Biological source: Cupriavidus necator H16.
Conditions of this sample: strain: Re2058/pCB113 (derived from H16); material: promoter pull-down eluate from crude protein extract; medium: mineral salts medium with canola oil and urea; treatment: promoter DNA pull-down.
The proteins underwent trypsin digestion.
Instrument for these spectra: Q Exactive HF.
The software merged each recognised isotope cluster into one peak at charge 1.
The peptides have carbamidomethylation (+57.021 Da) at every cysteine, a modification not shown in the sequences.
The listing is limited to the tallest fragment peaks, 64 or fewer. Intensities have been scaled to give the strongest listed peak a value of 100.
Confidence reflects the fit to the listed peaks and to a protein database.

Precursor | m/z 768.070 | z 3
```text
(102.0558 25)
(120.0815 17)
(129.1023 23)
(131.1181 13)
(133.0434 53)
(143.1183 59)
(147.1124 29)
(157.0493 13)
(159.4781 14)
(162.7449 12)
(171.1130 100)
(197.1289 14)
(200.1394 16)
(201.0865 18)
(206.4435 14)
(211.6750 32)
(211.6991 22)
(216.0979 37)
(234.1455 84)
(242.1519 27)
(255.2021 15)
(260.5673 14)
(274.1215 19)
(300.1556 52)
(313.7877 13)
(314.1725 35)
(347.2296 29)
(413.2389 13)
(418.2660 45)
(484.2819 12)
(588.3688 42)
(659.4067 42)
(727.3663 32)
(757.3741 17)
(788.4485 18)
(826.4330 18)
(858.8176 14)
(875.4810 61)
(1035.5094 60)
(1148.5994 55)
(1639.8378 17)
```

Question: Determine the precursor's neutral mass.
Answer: 2301.188 Da, the result of (m/z minus 1.00728) times 3.

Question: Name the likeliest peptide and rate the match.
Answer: VAELAGDAVTNIICSEAGLALSK
Confidence: 99%
Other candidates: none

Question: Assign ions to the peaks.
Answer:
171.1130 b2
234.1455 y2
875.4810 y9
1035.5094 y10
143.1183 a2
1148.5994 y11
133.0434 Imm-C(cam)
300.1556 b3
418.2660 y4
659.4067 y7
588.3688 y6
216.0979 internal TN
314.1725 internal AEL
727.3663 b8
147.1124 y1
347.2296 y3
242.1519 internal LAG
102.0558 Imm-E
129.1023 y1-H2O
274.1215 internal IC
201.0865 internal AE
826.4330 b9
788.4485 y8
413.2389 b4
484.2819 b5

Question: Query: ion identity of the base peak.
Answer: m/z 171.1130 is due to b2, that is, the first 2 residues (VA), charge 1+.

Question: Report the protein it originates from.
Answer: ABC-type transporter, periplasmic component: HAAT family (livK2, Q0K7B6), residues 283 to 305.